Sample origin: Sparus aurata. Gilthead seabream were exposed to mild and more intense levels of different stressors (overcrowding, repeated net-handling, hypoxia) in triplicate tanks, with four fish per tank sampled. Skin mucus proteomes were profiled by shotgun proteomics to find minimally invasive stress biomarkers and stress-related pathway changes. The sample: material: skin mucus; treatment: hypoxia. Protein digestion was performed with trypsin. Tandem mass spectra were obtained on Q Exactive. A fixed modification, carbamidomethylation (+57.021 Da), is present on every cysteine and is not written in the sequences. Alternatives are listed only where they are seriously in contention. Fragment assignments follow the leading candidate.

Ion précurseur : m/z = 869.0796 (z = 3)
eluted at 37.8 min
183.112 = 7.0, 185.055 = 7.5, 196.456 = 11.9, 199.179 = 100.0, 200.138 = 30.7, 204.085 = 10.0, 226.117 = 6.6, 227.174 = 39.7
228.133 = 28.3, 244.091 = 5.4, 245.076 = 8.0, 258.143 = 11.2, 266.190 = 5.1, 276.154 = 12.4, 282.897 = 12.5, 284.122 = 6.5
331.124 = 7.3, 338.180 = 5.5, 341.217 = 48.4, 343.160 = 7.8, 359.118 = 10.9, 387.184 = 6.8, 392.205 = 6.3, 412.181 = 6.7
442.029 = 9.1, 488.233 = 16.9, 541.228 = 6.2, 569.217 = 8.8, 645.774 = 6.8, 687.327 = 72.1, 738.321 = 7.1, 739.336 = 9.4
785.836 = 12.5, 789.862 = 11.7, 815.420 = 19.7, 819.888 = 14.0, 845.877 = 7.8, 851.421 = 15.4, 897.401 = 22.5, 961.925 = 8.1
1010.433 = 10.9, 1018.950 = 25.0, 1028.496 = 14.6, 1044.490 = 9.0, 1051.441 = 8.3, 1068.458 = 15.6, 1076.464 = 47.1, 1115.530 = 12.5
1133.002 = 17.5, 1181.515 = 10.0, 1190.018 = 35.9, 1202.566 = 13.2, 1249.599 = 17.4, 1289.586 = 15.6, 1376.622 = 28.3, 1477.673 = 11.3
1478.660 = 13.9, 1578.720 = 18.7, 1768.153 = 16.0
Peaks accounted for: 276.15 y2 +EK, 687.33 y6, 815.42 y7 +K, 1044.49 y9 +ND, 1115.53 y10 +A, 1202.57 y11 +S, 1289.59 y12 +S, 1376.62 y13 +S, 1477.67 y14 +T, 739.34 y14^2+, 1578.72 y15 +T, 789.86 y15^2+, 897.40 y17^2+ +SQ, 961.93 y18^2+ +E, 1018.95 y19^2+ +N, 1076.46 y20^2+ +D, 1133.00 y21^2+ +L, 1190.02 y22^2+ +N, 227.17 b2 +II, 341.22 b3 +N, 258.14 y2-H2O, 387.18 y3-NH3, 1010.43 y19-NH3^2+, 1181.52 y22-NH3^2+, 199.18 a2, 200.14 int(IN-CO), 228.13 int(IN), 244.09 int(NE), 284.12 int(PGE), 331.12 int(NES), 343.16 int(NLD), 359.12 int(DNE), 412.18 int(PGEQ)
Candidates, best first:
- IINLDNESQTTSSSANDKPGEQEK: very strong
Modified residues: none
Precursor error: +0.7 ppm
Cleavages seen: 16 of 23
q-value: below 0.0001
Observed mass: 2604.217 Da
Residues the ladder does not order: S8-Q9, N16-D17, P19-Q22, E23-K24